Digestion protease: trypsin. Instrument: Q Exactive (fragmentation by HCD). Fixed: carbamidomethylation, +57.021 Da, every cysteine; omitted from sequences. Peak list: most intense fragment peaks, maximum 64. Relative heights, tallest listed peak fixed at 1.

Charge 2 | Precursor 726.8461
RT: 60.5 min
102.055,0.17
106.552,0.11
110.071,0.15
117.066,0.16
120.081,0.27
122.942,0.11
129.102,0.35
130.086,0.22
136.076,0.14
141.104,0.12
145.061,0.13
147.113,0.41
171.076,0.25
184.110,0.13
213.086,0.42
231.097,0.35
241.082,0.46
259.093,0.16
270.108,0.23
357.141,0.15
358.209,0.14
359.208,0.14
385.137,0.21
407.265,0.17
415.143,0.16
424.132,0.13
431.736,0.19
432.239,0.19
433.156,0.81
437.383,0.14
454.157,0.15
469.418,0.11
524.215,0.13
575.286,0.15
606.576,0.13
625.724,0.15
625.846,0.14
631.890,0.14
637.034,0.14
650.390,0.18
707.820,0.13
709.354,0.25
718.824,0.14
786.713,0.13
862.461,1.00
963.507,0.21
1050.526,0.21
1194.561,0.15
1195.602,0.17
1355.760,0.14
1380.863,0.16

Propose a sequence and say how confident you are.
EEGSSTPDGSVFIK
P(correct): 0.99

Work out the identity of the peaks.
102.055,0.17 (a_1)
106.552,0.11 (?)
110.071,0.15 (?)
117.066,0.16 (?)
120.081,0.27 (immonium F)
122.942,0.11 (?)
129.102,0.35 (y_1-H2O)
130.086,0.22 (y_1-NH3)
136.076,0.14 (?)
141.104,0.12 (?)
145.061,0.13 (?)
147.113,0.41 (y_1)
171.076,0.25 (?)
184.110,0.13 (?)
213.086,0.42 (?)
231.097,0.35 (a_2)
241.082,0.46 (b_2-H2O)
259.093,0.16 (b_2)
270.108,0.23 (internal PDG)
357.141,0.15 (internal PDGS)
358.209,0.14 (?)
359.208,0.14 (?)
385.137,0.21 (b_4-H2O)
407.265,0.17 (y_3)
415.143,0.16 (?)
424.132,0.13 (?)
431.736,0.19 (y_8²⁺)
432.239,0.19 (y_8²⁺+i)
433.156,0.81 (?)
437.383,0.14 (?)
454.157,0.15 (?)
469.418,0.11 (?)
524.215,0.13 (?)
575.286,0.15 (?)
606.576,0.13 (?)
625.724,0.15 (?)
625.846,0.14 (?)
631.890,0.14 (?)
637.034,0.14 (?)
650.390,0.18 (y_6)
707.820,0.13 (?)
709.354,0.25 (?)
718.824,0.14 (?)
786.713,0.13 (?)
862.461,1.00 (y_8)
963.507,0.21 (y_9)
1050.526,0.21 (y_10)
1194.561,0.15 (?)
1195.602,0.17 (?)
1355.760,0.14 (?)
1380.863,0.16 (?)

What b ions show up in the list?
b2.

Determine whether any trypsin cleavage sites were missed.
It has none.

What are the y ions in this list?
y1, y3, y6, y8, y9 and y10.